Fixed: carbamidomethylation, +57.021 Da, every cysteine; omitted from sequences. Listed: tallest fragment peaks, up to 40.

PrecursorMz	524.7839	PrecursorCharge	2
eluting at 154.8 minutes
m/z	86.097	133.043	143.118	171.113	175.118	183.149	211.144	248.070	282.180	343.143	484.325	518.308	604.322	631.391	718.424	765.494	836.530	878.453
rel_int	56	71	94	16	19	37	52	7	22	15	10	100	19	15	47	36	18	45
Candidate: GICSLPFVR
How sure: firm
Competing matches: none found
Formula: C47H77N13O12S; Mass error: -0.3 ppm; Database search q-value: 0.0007; Source protein: Cofactor of beta-methylthiolation of ribosomal protein S12 (ycaO, Q88GU7); Position in protein: 296-304; Organism: Pseudomonas putida
Fragment matches:
imm. L/I	86.097
imm. C(cam)	133.043
a2	143.118
b2	171.113
y1	175.118
internal-LP-CO	183.149
internal-LP	211.144
internal-CS	248.070
y4	518.308
y5	631.391
y6	718.424
y7	878.453

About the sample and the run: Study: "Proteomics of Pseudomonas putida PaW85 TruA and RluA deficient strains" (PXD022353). Sample: Pseudomonas putida KT2440. The sample: strain: PaW85 (KT2440 isogenic); material: whole cells; genotype: truA deletion; medium: M9 glucose + casamino acids; time: mid-log phase. Enzyme: trypsin. Measured on LTQ Orbitrap XL.